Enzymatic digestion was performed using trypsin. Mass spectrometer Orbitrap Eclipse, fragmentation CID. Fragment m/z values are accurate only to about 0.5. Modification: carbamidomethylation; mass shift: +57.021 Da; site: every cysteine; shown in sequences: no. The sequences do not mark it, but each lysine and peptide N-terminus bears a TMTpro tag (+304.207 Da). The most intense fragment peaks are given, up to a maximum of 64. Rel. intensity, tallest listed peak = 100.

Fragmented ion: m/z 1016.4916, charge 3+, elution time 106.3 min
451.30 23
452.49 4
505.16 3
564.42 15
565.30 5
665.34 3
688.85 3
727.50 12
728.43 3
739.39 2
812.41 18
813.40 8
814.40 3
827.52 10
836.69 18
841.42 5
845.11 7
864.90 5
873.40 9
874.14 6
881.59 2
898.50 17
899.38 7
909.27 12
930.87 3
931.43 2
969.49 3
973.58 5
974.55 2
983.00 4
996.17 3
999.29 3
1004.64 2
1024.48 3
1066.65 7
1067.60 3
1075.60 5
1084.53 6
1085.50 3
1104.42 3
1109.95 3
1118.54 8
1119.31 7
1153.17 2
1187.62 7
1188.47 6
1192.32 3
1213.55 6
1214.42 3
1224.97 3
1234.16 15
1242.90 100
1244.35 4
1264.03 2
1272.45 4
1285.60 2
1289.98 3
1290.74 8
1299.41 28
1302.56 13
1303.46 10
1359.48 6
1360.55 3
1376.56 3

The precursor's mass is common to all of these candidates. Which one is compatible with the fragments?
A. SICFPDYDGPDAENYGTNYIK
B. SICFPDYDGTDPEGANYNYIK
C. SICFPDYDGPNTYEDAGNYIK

Answer: C (SICFPDYDGPNTYEDAGNYIK). b and y ions that find a matching peak: 20 for A, 20 for B and 25 for C.

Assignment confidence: confident
Fragment annotation: y1 +K 451.30, y2 +I 564.42, y3 +Y 727.50, y4 +N 841.42, y5 +G 898.50, y6 +A 969.49, y7 +D 1084.53, y8 +E 1213.55, y9(2+) +Y 688.85, y10(2+) +T 739.39, y13(2+) +GPN 873.40, y17(2+) 1118.54, b3 +SIC 665.34, b4 +F 812.41, b6 +PD 1024.48, b7 +Y 1187.62, b8 +D 1302.56, b16(2+) 1075.60, b19(2+) +GNY 1242.90, b20(2+) +I 1299.41, b12-H2O(2+) 827.52, b12(2+) or y12-NH3(2+) 836.69, y1+i 452.49, y2+i 565.30, y3+i 728.43, b4+i 813.40, y5+i 899.38, y7+i 1085.50, b7+i 1188.47, y8+i 1214.42, b8+i 1303.46